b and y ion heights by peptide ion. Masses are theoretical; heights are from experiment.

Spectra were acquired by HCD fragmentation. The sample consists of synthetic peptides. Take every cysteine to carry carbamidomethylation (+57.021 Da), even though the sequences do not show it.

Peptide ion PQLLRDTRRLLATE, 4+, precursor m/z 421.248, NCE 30
480.285 100 (y8^2+)
528.978 52 (y13^3+)
362.211 19 (b6^2+)
486.291 18 (y12^3+)
148.060 11 (y1)
723.415 8 (b6)
512.311 6 (b13^3+)
226.119 5 (b2)
249.108 5 (y2)
478.628 5 (b12^3+)
454.949 3 (b11^3+)
702.414 1 (y6)
339.203 1 (b3)
448.597 1 (y11^3+)
537.799 1 (y9^2+)
379.560 1 (b9^3+)
304.698 1 (b5^2+)
717.439 1 (b12^2+)
568.836 1 (b9^2+)
681.920 1 (b11^2+)
452.287 1 (b4)
320.145 1 (y3)

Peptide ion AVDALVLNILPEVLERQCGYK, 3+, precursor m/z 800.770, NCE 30
916.490 100 (y15^2+)
966.025 65 (y16^2+)
1378.678 63 (y11)
286.140 58 (b3)
357.177 57 (b4)
859.948 56 (y14^2+)
470.261 53 (b5)
689.843 47 (y11^2+)
746.385 40 (y12^2+)
1022.567 28 (y17^2+)
171.113 28 (b2)
1115.599 23 (y19^2+)
802.927 20 (y13^2+)
569.329 17 (b6)
1491.762 12 (y12)
1058.085 11 (y18^2+)
1053.515 6 (y8)
811.388 5 (y6)
940.431 4 (y7)
367.198 4 (y3)
147.113 4 (y1)
1152.583 4 (y9)
909.540 3 (b9)
682.413 2 (b7)
310.176 2 (y2)
527.228 2 (y4)
796.456 2 (b8)
576.795 2 (y9^2+)
655.287 2 (y5)
1604.846 2 (y13)
1281.626 2 (y10)

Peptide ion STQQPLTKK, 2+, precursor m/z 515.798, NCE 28
586.392 100 (y5)
842.509 43 (y7)
147.113 43 (y1)
714.451 35 (y6)
189.087 30 (b2)
472.282 24 (y8^2+)
421.758 20 (y7^2+)
445.204 19 (b4)
275.208 14 (y2)
756.389 11 (b7)

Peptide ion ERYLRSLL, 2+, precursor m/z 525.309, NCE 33
460.787 100 (y7^2+)
764.466 44 (y6)
459.761 24 (b7^2+)
359.703 20 (b5^2+)
132.102 19 (y1)
403.219 13 (b6^2+)
601.403 12 (y5)
488.319 10 (y4)
286.151 8 (b2)
562.298 5 (b4)
245.186 3 (y2)

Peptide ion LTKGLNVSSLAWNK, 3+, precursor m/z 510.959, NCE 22
518.272 100 (y4)
718.388 97 (y6)
805.420 58 (y7)
631.356 47 (y5)
627.382 46 (b6)
407.245 44 (b8^2+)
447.235 42 (y3)
363.729 36 (b7^2+)
709.394 36 (y13^2+)
726.451 32 (b7)
403.214 19 (y7^2+)
658.870 16 (y12^2+)
359.698 14 (y6^2+)
215.139 13 (b2)
900.515 11 (b9)
261.156 11 (y2)
450.761 10 (b9^2+)
813.483 10 (b8)
147.113 10 (y1)
314.195 9 (b6^2+)
316.182 9 (y5^2+)
542.822 8 (b11^2+)
513.340 5 (b5)
343.234 5 (b3)
904.489 4 (y8)
452.748 3 (y8^2+)
131.081 3 (y2^2+)

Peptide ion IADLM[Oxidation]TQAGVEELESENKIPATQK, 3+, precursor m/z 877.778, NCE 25
1036.529 100 (y19^2+)
921.976 78 (y17^2+)
544.309 73 (y5)
886.457 67 (y16^2+)
1110.047 65 (y20^2+)
300.155 63 (b3)
986.005 37 (y18^2+)
1224.102 30 (y22^2+)
860.418 24 (b8)
1166.589 23 (y21^2+)
185.128 22 (b2)
560.275 19 (b5)
808.412 14 (y14^2+)
1259.621 13 (y23^2+)
147.113 12 (y1)
622.828 11 (y11^2+)
1145.551 10 (b11)
558.306 10 (y10^2+)
1115.605 10 (y10)
413.239 10 (b4)
857.947 9 (y15^2+)
789.381 9 (b7)
376.219 8 (y3)

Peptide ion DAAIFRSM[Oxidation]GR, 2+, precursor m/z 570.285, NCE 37
258.108 100 (b3)
187.071 94 (b2)
512.771 28 (y9^2+)
175.119 22 (y1)
371.193 14 (b4)
232.140 13 (y2)
674.362 8 (b6)
466.208 6 (y4)
761.394 3 (b7)
518.261 2 (b5)
953.499 1 (y8)
381.201 1 (b7^2+)
477.253 1 (y8^2+)
882.461 1 (y7)
441.734 1 (y7^2+)
965.451 1 (b9)

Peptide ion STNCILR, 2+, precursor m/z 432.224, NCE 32
675.361 100 (y5)
175.119 61 (y1)
561.318 48 (y4)
288.203 38 (y2)
401.287 22 (y3)
189.087 16 (b2)
776.408 5 (y6)
338.184 5 (y5^2+)
303.130 4 (b3)

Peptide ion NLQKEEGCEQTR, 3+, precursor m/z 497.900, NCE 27
632.783 100 (y10^2+)
568.754 56 (y9^2+)
533.268 41 (y4)
228.134 33 (b2)
689.325 31 (y11^2+)
404.225 27 (y3)
750.320 23 (y6)
1008.405 17 (y8)
879.362 14 (y7)
276.167 12 (y2)
175.119 10 (y1)

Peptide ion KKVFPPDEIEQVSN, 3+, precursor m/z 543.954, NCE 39
133.061 100 (y1)
129.102 67 (b2^2+)
220.093 44 (y2)
503.334 14 (b4)
941.509 13 (b8)
471.258 11 (b8^2+)
592.322 9 (b10^2+)
656.351 8 (b11^2+)
527.800 8 (b9^2+)
1183.636 7 (b10)
257.197 6 (b2)
1054.593 5 (b9)
812.466 4 (b7)
356.266 4 (b3)
406.737 3 (b7^2+)
705.885 3 (b12^2+)
300.697 2 (b5^2+)
1311.694 2 (b11)

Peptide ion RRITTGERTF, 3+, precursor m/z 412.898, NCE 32
609.299 100 (y5)
710.347 54 (y6)
407.730 50 (b7^2+)
166.086 35 (y1)
343.209 25 (b6^2+)
423.235 21 (y3)
157.108 19 (b2^2+)
552.278 18 (y4)
811.394 17 (y7)
267.134 15 (y2)
924.479 8 (y8)
406.201 6 (y7^2+)
264.174 5 (b4^2+)
540.793 4 (y9^2+)
355.677 4 (y6^2+)
313.210 4 (b2)
213.650 4 (b3^2+)
314.698 4 (b5^2+)
485.781 3 (b8^2+)
305.153 2 (y5^2+)
814.453 2 (b7)

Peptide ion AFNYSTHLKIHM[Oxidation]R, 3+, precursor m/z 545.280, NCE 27
708.364 100 (y11^2+)
651.343 35 (y10^2+)
569.811 20 (y9^2+)
219.113 16 (b2)
781.898 9 (y12^2+)
175.119 7 (y1)
333.156 7 (b3)
526.295 5 (y8^2+)
459.213 4 (y3)
572.297 3 (y4)
813.476 3 (y6)

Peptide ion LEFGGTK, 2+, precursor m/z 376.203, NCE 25
509.272 100 (y5)
638.314 50 (y6)
243.134 30 (b2)
362.203 15 (y4)
305.182 5 (y3)
248.160 4 (y2)
147.113 3 (y1)
255.140 3 (y5^2+)